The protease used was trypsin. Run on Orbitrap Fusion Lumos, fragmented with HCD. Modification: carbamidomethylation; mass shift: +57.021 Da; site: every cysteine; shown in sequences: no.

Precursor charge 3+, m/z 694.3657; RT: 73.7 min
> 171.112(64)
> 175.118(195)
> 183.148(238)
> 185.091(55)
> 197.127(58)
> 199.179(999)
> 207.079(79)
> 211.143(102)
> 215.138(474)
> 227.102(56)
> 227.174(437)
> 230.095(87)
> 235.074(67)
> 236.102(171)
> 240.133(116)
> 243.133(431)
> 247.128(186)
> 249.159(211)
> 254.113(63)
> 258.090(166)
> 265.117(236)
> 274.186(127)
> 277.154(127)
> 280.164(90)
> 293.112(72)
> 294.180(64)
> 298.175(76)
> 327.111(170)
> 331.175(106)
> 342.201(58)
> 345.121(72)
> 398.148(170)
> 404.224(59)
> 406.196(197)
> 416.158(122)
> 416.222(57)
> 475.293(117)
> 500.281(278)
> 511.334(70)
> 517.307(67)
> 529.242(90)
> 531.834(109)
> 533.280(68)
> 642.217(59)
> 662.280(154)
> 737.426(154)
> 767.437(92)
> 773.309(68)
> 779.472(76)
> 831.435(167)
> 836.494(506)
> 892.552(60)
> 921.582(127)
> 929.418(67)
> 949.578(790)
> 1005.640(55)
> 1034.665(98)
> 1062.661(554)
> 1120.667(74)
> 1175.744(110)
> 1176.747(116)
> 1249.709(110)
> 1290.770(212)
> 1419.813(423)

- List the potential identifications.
  GIAIRPEVLLLDEPCSALD (confidence 99%)

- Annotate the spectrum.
  b(2) 171.112 | y(2) 247.128 | int(PCS-H2O) 327.111 | int(EVL) 342.201 | int(PCS) 345.121 | int(PCSA) 416.158 | b(9)++ 475.293 | b(5) 511.334 | int(PCSAL) 529.242 | b(10)++ 531.834 | y(6) 662.280 | b(7) 737.426 | y(7)-H2O 773.309 | b(8) 836.494 | a(9) 921.582 | b(9) 949.578 | a(10) 1034.665 | b(10) 1062.661 | b(11) 1175.744 | b(11) 13C 1176.747 | b(12) 1290.770 | b(13) 1419.813